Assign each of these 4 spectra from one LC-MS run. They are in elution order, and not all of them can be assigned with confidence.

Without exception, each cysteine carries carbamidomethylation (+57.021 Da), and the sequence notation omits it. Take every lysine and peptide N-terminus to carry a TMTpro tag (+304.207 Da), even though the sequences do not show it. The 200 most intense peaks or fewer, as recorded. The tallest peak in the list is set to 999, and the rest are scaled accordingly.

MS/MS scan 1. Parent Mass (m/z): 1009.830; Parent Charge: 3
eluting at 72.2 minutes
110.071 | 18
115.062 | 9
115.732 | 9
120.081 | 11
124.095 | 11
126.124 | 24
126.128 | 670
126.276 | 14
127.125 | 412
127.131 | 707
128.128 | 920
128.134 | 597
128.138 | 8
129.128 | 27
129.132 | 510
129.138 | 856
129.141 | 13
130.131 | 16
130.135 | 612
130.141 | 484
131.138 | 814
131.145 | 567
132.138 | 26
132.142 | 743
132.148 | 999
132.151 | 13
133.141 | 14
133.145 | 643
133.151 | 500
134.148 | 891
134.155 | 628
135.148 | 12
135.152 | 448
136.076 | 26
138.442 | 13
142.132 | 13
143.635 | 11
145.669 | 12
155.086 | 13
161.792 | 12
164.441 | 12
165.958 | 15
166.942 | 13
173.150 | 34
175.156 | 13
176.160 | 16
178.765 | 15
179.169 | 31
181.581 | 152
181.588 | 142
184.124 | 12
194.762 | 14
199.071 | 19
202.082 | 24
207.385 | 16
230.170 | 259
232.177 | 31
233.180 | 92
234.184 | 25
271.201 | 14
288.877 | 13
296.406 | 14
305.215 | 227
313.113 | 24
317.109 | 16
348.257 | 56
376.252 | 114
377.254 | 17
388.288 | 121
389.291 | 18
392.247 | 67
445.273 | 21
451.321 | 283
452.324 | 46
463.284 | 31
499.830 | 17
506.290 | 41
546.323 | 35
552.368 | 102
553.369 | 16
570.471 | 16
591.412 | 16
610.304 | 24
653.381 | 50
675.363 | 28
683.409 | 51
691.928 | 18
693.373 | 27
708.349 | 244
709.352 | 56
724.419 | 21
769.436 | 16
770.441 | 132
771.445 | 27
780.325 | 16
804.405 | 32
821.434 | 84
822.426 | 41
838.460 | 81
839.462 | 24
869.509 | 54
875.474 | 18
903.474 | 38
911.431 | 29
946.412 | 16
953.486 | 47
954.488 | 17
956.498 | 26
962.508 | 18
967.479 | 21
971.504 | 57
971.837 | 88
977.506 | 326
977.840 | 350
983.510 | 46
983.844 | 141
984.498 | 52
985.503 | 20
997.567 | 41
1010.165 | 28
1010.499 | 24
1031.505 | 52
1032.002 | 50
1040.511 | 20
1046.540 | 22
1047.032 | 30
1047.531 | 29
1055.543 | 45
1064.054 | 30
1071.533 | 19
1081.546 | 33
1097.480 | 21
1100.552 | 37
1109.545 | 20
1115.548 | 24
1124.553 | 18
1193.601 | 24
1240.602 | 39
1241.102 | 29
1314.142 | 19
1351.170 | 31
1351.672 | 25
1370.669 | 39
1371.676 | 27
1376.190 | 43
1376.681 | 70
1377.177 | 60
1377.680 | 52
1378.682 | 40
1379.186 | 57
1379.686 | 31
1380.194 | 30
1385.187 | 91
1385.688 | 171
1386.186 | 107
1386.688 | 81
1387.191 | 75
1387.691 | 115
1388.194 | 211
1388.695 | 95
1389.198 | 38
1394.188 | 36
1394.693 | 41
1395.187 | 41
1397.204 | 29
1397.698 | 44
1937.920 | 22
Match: SNSDIYSES(ph)QKFDNASDK (fairly confident); or SNSDIYS(ph)ESQKFDNASDK (doubtful)
Positional isomers that this scan does not fully resolve.
Fragment assignments, taking the likeliest candidate:
120.081,F immonium
126.124,reporter
126.128,reporter
127.125,reporter
127.131,reporter
128.128,reporter
128.134,reporter
128.138,reporter
129.128,reporter
129.132,reporter
129.138,reporter
129.141,reporter
130.131,reporter
130.135,reporter
130.141,reporter
131.138,reporter
131.145,reporter
132.138,reporter
132.142,reporter
132.148,reporter
132.151,reporter
133.141,reporter
133.145,reporter
133.151,reporter
134.148,reporter
134.155,reporter
135.148,reporter
135.152,reporter
136.076,Y immonium
305.215,whole tag
317.109,internal-NSD
392.247,b1
451.321,y1
452.324,y1 M+1
506.290,b2
653.381,y3
708.349,b4
709.352,b4 M+1
724.419,y4
804.405,b5-NH3
821.434,b5
838.460,y5
839.462,y5 M+1
953.486,y6
954.488,y6 M+1
956.498,a6
967.479,b6-NH3
984.498,b6
985.503,b6 M+1
1071.533,b7
1100.552,y7

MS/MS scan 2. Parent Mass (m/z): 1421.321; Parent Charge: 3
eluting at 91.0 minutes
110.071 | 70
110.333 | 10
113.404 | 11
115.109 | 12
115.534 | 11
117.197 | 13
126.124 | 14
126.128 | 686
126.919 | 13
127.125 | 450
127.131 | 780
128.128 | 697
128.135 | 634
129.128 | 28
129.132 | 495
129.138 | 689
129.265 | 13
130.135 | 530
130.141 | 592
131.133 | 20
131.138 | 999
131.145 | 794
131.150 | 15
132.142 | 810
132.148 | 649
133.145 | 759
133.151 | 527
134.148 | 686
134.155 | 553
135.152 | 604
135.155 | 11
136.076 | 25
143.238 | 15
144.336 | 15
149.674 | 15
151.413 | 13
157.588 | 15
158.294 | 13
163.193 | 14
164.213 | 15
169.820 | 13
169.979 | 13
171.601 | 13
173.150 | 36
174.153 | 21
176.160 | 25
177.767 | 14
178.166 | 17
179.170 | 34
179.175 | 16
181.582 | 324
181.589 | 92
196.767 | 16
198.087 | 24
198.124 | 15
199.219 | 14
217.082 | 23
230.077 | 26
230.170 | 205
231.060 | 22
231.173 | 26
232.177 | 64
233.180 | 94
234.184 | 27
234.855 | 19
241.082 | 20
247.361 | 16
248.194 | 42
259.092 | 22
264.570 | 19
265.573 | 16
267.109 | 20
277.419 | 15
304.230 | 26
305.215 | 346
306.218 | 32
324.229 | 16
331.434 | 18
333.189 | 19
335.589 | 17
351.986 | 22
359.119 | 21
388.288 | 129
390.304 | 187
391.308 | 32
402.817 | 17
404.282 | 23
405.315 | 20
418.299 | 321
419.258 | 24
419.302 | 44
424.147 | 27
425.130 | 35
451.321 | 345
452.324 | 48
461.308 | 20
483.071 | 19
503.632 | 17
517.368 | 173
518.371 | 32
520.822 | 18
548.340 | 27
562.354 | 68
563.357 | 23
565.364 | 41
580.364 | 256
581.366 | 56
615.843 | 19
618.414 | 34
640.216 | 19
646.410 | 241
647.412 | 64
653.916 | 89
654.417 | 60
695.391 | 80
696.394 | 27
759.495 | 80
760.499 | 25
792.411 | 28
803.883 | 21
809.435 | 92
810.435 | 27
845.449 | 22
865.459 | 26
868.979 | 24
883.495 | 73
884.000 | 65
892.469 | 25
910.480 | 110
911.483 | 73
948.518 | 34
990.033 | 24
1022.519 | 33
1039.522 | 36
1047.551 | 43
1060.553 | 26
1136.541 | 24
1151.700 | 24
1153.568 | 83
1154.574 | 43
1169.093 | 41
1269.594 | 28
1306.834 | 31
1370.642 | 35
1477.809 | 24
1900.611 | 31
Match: IVEIKDETNDET(ph)DNETNDETDNETNDEK (doubtful); or IVEIKDETNDETDNETNDET(ph)DNETNDEK (doubtful); or IVEIKDETNDETDNET(ph)NDETDNETNDEK (doubtful)
Positional isomers that this scan does not fully resolve.
Fragment assignments, taking the likeliest candidate:
126.124,reporter
126.128,reporter
127.125,reporter
127.131,reporter
128.128,reporter
128.135,reporter
129.128,reporter
129.132,reporter
129.138,reporter
130.135,reporter
130.141,reporter
131.133,reporter
131.138,reporter
131.145,reporter
131.150,reporter
132.142,reporter
132.148,reporter
133.145,reporter
133.151,reporter
134.148,reporter
134.155,reporter
135.152,reporter
135.155,reporter
217.082,internal-TD
230.077,internal-ND
305.215,whole tag
306.218,whole tag M+1
359.119,internal-NDE
390.304,a1
391.308,a1 M+1
418.299,b1
419.302,b1 M+1
451.321,y1
452.324,y1 M+1
517.368,b2
518.371,b2 M+1
548.340,internal-KD
562.354,y2-H2O
563.357,y2-H2O M+1
580.364,y2
581.366,y2 M+1
618.414,a3
646.410,b3
647.412,b3 M+1
653.916,b6++
654.417,b6++ M+1
695.391,y3
696.394,y3 M+1
759.495,b4
760.499,b4 M+1
792.411,y4-NH3
809.435,y4
810.435,y4 M+1
883.495,b10++
884.000,b10++ M+1
892.469,y5-H2O
910.480,y5
911.483,y5 M+1
1039.522,y6
1136.541,y7-NH3
1153.568,y7
1154.574,y7 M+1
1306.834,b6

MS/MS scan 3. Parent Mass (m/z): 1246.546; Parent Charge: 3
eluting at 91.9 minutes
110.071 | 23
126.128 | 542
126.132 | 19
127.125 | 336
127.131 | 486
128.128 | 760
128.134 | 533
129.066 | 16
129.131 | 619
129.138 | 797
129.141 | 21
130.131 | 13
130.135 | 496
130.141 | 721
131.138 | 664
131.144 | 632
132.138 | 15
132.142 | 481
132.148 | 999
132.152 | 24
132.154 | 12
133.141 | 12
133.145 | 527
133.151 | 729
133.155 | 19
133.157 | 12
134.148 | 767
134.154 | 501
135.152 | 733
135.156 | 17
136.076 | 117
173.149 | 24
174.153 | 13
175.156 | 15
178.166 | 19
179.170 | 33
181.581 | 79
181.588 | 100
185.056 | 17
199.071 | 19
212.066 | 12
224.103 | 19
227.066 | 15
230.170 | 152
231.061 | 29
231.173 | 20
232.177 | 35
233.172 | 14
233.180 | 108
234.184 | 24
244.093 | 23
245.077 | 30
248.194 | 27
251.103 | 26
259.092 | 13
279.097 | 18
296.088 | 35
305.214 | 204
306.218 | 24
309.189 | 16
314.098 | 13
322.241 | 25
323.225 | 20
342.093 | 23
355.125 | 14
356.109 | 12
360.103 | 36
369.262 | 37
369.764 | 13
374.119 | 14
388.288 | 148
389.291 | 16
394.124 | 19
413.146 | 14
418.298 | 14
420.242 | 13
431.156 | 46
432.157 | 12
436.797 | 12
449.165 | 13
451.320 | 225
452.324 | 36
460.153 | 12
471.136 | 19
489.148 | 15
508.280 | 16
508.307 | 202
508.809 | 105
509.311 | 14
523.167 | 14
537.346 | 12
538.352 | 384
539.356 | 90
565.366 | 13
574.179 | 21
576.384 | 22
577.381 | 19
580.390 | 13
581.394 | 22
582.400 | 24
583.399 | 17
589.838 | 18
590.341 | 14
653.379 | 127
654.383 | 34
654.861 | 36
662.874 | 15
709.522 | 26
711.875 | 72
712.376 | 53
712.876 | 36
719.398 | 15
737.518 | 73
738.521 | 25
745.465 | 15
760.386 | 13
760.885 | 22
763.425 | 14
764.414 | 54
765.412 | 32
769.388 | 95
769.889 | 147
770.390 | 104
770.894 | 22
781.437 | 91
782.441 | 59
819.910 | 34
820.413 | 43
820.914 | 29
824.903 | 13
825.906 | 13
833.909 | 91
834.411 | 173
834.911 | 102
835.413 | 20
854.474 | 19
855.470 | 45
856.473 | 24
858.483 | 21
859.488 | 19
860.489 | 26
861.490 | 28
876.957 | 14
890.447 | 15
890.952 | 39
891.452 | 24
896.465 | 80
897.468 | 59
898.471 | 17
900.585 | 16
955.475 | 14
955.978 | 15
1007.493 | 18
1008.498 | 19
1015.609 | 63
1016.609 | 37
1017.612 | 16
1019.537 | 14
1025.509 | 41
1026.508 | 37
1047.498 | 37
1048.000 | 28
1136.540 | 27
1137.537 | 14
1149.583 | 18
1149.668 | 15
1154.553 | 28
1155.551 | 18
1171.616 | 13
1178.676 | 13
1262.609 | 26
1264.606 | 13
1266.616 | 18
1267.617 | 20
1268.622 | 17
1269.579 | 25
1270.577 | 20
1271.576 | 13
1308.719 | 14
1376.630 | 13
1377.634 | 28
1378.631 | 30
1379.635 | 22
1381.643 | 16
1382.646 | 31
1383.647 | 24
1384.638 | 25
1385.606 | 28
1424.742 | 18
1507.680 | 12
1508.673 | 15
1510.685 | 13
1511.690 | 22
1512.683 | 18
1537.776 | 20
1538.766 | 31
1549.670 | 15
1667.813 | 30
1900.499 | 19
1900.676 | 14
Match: KYDYEDDEIES(ph)DYDDEEDQDSK (tentative); or KYDYEDDEIESDY(ph)DDEEDQDSK (tentative)
Positional isomers that this scan does not fully resolve.
Fragment assignments, taking the likeliest candidate:
126.128,reporter
126.132,reporter
127.125,reporter
127.131,reporter
128.128,reporter
128.134,reporter
129.131,reporter
129.138,reporter
129.141,reporter
130.131,reporter
130.135,reporter
130.141,reporter
131.138,reporter
131.144,reporter
132.138,reporter
132.142,reporter
132.148,reporter
132.152,reporter
132.154,reporter
133.141,reporter
133.145,reporter
133.151,reporter
133.155,reporter
133.157,reporter
134.148,reporter
134.154,reporter
135.152,reporter
135.156,reporter
136.076,Y immonium
227.066,internal-ED-H2O
231.061,internal-DD
244.093,internal-DQ
245.077,internal-ED
251.103,internal-YD-CO
259.092,internal-EE
279.097,internal-YD
305.214,whole tag
306.218,whole tag M+1
342.093,internal-EDD-H2O
356.109,internal-DEE-H2O
360.103,internal-EDD
369.262,b1++
369.764,b1++ M+1
374.119,internal-DEE
394.124,internal-DYD
451.320,y1
452.324,y1 M+1
489.148,internal-EDDE
508.307,b3++
508.809,b3++ M+1
509.311,b3++ M+2
523.167,internal-DYED
538.352,y2
539.356,y2 M+1
589.838,b4++
590.341,b4++ M+1
653.379,y3
654.383,y3 M+1
709.522,a1
711.875,b6++
712.376,b6++ M+1
712.876,b6++ M+2
737.518,b1
738.521,b1 M+1
760.386,b7-H2O++
760.885,b7-H2O++ M+1
763.425,y4-H2O
764.414,y4-NH3
765.412,y4-NH3 M+1
769.388,b7++
769.889,b7++ M+1
770.390,b7++ M+2
770.894,b7++ M+3
781.437,y4
782.441,y4 M+1
824.903,b8-H2O++
833.909,b8++
834.411,b8++ M+1
834.911,b8++ M+2
835.413,b8++ M+3
890.447,b9++
896.465,y5
897.468,y5 M+1
898.471,y5 M+2
900.585,b2
1007.493,y6-H2O
1008.498,y6-H2O M+1
1015.609,b3
1016.609,b3 M+1
1017.612,b3 M+2
1025.509,y6
1026.508,y6 M+1
1136.540,y7-H2O
1137.537,y7-H2O M+1
1154.553,y7
1155.551,y7 M+1
1178.676,b4
1269.579,y8
1270.577,y8 M+1
1271.576,y8 M+2
1537.776,b7
1538.766,b7 M+1

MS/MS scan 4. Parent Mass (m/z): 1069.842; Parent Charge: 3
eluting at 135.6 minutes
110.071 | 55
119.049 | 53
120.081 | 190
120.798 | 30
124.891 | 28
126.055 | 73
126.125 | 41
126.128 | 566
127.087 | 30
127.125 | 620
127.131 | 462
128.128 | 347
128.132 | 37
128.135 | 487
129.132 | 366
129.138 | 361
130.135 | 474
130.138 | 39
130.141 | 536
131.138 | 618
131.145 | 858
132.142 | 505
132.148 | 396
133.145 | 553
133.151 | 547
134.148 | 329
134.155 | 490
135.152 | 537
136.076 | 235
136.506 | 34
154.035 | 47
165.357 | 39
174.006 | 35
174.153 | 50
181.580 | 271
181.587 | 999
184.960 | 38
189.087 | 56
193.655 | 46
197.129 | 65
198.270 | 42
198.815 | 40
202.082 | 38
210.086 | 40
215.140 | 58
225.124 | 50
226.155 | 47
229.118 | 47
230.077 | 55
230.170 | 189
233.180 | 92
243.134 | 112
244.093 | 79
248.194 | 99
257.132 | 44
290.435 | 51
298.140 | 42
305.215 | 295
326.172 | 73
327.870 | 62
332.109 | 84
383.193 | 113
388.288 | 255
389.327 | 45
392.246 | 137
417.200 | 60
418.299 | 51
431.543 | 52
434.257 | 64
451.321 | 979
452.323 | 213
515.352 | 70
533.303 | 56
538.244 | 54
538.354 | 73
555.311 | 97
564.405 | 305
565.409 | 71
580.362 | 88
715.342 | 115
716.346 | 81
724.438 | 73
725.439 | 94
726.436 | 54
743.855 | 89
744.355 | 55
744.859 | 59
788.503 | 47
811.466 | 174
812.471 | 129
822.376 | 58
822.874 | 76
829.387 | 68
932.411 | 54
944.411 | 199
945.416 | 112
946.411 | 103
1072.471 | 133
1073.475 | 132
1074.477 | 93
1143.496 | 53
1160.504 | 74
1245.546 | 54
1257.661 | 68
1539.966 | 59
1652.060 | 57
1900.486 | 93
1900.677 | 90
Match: SYCNDQSTGTLEIVS(ph)EDLSCLK (doubtful); or SYCNDQS(ph)TGTLEIVSEDLSCLK (doubtful); or SYCNDQST(ph)GTLEIVSEDLSCLK (doubtful); or SYCNDQSTGT(ph)LEIVSEDLSCLK (doubtful)
Positional isomers that this scan does not fully resolve.
Fragment assignments, taking the likeliest candidate:
126.125,reporter
126.128,reporter
127.125,reporter
127.131,reporter
128.128,reporter
128.132,reporter
128.135,reporter
129.132,reporter
129.138,reporter
130.135,reporter
130.138,reporter
130.141,reporter
131.138,reporter
131.145,reporter
132.142,reporter
132.148,reporter
133.145,reporter
133.151,reporter
134.148,reporter
134.155,reporter
135.152,reporter
136.076,Y immonium
305.215,whole tag
392.246,b1
451.321,y1
452.323,y1 M+1
555.311,b2
564.405,y2
565.409,y2 M+1
715.342,b3
716.346,b3 M+1
724.438,y3
811.466,y4
812.471,y4 M+1
829.387,b4
944.411,b5
945.416,b5 M+1
946.411,b5 M+2
1072.471,b6
1073.475,b6 M+1
1074.477,b6 M+2

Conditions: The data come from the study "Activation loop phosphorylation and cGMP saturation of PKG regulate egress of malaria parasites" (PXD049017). Sample: Plasmodium falciparum 3D7. Protein digestion was performed with trypsin. MS instrument: Orbitrap Eclipse | fragmentation: HCD.